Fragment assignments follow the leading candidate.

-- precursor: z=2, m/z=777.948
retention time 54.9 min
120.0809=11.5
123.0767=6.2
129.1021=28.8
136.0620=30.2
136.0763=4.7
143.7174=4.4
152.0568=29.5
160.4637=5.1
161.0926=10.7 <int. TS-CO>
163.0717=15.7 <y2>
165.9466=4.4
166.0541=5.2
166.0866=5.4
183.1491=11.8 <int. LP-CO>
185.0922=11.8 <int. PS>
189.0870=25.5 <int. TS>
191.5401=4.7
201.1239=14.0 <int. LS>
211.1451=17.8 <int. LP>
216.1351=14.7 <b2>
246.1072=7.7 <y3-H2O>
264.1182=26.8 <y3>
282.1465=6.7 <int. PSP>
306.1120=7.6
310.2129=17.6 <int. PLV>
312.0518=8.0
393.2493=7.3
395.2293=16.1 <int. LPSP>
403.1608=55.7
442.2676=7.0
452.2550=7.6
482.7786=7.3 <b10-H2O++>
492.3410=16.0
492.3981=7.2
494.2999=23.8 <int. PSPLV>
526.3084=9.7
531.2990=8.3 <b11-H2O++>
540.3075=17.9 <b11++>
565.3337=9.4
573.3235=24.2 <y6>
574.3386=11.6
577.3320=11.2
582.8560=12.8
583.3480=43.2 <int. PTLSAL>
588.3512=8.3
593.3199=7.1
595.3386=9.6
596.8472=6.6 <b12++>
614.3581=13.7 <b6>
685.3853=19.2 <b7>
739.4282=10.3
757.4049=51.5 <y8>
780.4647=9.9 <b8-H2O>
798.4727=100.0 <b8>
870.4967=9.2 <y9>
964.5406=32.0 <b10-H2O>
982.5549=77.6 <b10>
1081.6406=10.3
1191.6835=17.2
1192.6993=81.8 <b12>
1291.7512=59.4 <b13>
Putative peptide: SKPTLSALPSPLVTSG (firm, 99%)
Modifications: none | Calculated monoisotopic mass: 1553.8665 Da | Source protein: Leukocyte immunoglobulin-like receptor subfamily B member 4 (LILRB4, Q8NHJ6) | Residues: 122-137 | Species: Homo sapiens | Stretches of unproven order: S1-K2, P3-S6, P9-S10, S15-G16

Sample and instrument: Taxonomy: Homo sapiens. Conditions of this sample: strain: C1R.B*35:01; material: B-lymphoblastoid cells; genotype: transfected with HLA-B*35:01; treatment: uninfected; extract: HLA class I peptides immunopurified with W6/32 antibody; fraction: pool 2. Data were acquired on peptides that had not been treated with a protease. Tandem mass spectra were obtained on Q Exactive.